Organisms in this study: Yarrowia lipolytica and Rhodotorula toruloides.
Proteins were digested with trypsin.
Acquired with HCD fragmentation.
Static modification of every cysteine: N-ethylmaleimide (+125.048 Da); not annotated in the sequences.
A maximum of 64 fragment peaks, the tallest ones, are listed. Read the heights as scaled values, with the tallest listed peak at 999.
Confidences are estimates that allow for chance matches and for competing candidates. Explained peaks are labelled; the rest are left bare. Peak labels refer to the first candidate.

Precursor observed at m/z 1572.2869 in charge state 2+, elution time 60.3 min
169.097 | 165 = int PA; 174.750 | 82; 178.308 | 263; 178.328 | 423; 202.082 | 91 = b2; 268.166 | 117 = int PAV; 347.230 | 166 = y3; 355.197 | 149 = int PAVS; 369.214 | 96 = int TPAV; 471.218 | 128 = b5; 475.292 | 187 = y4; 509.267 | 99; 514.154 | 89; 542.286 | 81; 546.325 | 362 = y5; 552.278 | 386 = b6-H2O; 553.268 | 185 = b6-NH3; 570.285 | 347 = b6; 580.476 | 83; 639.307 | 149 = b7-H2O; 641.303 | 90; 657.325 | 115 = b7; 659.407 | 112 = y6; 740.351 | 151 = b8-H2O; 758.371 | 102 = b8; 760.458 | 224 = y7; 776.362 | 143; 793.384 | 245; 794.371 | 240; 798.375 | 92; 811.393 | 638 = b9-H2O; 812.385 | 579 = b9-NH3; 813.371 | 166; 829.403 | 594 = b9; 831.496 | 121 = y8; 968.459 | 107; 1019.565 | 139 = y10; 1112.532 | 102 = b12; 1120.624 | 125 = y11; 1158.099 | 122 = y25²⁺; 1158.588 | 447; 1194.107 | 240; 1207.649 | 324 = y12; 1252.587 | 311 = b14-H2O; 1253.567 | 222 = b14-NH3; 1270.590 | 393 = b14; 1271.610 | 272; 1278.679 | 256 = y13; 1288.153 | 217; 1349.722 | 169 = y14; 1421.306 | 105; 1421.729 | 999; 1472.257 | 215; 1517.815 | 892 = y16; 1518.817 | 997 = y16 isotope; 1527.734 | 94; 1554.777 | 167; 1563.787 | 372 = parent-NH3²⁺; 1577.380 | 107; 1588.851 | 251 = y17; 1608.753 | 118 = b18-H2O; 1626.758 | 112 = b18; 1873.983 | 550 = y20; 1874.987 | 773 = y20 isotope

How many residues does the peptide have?
Residue count: 34.

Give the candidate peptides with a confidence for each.
  SNTPAVSTAPADSAPSTAPAAASTSTATLAQSIK	0.99

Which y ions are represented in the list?
y3, y4, y5, y6, y7, y8, y10, y11, y12, y13, y14, y16, y17, y20 and y25.

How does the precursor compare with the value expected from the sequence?
theoretical_mz=1572.2888; error=-1.2 ppm.

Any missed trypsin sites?
No missed cleavages.